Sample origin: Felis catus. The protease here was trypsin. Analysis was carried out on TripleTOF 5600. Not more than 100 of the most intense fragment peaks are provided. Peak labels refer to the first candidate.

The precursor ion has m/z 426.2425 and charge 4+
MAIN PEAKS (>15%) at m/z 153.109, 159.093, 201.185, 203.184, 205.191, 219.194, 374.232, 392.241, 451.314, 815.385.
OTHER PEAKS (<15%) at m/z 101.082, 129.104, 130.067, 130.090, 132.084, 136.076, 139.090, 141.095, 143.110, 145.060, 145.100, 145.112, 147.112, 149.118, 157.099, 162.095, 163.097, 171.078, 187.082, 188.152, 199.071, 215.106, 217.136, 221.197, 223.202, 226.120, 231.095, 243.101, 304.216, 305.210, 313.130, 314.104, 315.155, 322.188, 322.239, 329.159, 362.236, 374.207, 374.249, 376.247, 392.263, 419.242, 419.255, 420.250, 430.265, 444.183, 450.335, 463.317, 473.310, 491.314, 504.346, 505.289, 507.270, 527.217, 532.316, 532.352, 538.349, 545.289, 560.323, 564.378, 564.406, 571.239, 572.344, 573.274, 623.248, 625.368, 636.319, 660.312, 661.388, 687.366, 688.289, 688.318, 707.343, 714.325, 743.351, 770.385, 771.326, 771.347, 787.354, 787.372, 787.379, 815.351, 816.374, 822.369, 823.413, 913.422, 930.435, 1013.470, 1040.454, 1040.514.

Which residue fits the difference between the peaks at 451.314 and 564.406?
The two peaks differ by 113.092; this matches leucine or isoleucine (L/I), residue mass 113.084.

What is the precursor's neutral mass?
1700.941 Da, i.e. (m/z − 1.00728) × 4.

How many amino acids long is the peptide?
Number of residues: 10.

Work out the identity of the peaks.
159.093 immonium W, 305.210 tag ion, 392.241 b1, 419.255 y4 2+, 451.314 y1, 463.317 a2, 491.314 b2, 560.323 b3-H2O, 564.406 y2, 661.388 b4-H2O

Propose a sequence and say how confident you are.
[iTRAQ8plex]-SVSTEGSWLK[iTRAQ8plex] (confidence 0.98)

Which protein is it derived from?
IQ motif containing GTPase activating protein 2 (IQGAP2, A0ABI7Z515), residues 641 to 650.

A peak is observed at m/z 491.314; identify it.
At m/z 491.314 the ion is b2, which denotes the first 2 residues (SV), charge 1+.

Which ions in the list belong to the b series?
b1 and b2.